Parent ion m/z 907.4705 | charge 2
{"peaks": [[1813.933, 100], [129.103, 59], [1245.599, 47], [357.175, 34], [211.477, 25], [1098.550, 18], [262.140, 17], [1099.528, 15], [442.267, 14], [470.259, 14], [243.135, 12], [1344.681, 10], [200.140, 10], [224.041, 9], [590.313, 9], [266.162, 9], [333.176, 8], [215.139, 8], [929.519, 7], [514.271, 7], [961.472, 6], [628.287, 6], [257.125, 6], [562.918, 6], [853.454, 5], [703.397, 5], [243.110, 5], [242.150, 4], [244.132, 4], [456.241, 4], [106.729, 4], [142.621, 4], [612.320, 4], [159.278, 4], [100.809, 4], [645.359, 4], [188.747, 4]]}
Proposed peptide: LENIVFHEELGSLADK (99%)
Modified residues: none
Formula: C81H128N20O27
Share of listed intensity explained: 73%
Bonds covered: 10 of 15
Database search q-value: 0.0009
Protein match: Glycine--tRNA ligase beta subunit (glyS, P54381)
Protein positions: 346-361
Species: Bacillus subtilis
Interpreted peaks: 262.140 = y2, 333.176 = y3, 590.313 = y6, 703.397 = y7, 961.472 = y9, 1098.550 = y10, 1245.599 = y11, 1344.681 = y12, 243.135 = b2, 357.175 = b3, 470.259 = b4, 853.454 = b7, 129.103 = y1-H2O, 244.132 = y2-H2O, 215.139 = a2, 442.267 = a4, 1813.933 = p, 456.241 = int. ENIV

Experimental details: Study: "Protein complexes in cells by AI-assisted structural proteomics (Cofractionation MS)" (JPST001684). Organism: Bacillus subtilis subsp. subtilis str. 168. Experimental condition: strain: 168. Enzyme: trypsin. What were the spectra measured on? Q Exactive.